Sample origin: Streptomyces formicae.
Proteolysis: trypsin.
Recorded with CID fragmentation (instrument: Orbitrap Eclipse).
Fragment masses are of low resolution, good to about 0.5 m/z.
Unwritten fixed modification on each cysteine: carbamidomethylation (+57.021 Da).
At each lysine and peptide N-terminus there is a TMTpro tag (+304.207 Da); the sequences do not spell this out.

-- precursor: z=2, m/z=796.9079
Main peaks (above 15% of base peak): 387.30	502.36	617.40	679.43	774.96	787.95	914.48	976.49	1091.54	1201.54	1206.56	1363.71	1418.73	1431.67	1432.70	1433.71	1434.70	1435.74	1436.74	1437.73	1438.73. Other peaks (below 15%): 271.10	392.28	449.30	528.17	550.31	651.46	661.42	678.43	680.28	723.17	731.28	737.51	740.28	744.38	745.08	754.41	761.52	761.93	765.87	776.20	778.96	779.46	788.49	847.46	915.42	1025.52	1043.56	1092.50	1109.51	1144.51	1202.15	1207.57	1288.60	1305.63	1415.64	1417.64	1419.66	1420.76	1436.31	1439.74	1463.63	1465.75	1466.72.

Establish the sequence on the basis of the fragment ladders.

The precursor is at m/z 796.9079, its charge is 2+, and its neutral mass is 1591.801 Da.

Reading from the C-terminal end, the y series starts at water plus a proton (19.018):
y ion 387.30: +368.28 = an open gap
y ion 502.36: +115.06 = D
y ion 617.40: +115.04 = D
y ion 914.48: +297.08 = a gap that could be C(+57.02) + H
y ion 1043.56: +129.08 = E
y ion 1144.51: +100.95 = T
y ion 1201.54: +57.03 = G
From the final y ion to the whole peptide (MH+): 391.27 = S with the terminal +304.21

b series read N-terminus first; origin at a proton (1.007):
b1 392.28: +391.27 = S with the terminal +304.21
b2 449.30: +57.02 = G
b3 550.31: +101.01 = T
b4 679.43: +129.12 = E
b6 847.46: +168.03 = a gap that could be A + P
b7 976.49: +129.03 = E
b8 1091.54: +115.05 = D
b9 1206.56: +115.02 = D
b10 1305.63: +99.07 = V
b11 1418.73: +113.10 = L/I
From the last b ion to the whole peptide (MH+, less water): 156.07 = R

These singly charged ions give only part of the sequence: SGTE{168.03}EDDVLR. L is written for L/I.

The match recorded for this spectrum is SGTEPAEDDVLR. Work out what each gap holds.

Gap 168.03 -> PA (168.090)
Its calculated mass is 1591.801 Da, and the precursor gives 1591.801.

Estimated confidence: very high, 99%
Assignments: 387.30 [y_3], 502.36 [y_4], 617.40 [y_5], 914.48 [y_8], 1043.56 [y_9], 1144.51 [y_10], 1201.54 [y_11], 392.28 [b_1], 449.30 [b_2], 550.31 [b_3], 679.43 [b_4], 847.46 [b_6], 976.49 [b_7], 1091.54 [b_8], 1206.56 [b_9], 1305.63 [b_10], 1418.73 [b_11], 271.10 [y_2-NH3], 1025.52 [y_9-H2O], 661.42 [b_4-H2O], 651.46 [a_4], 787.95 [prec-H2O²⁺], 680.28 [b_4+i], 915.42 [y_8+i], 1092.50 [b_8+i], 1207.57 [b_9+i], 1419.66 [b_11+i]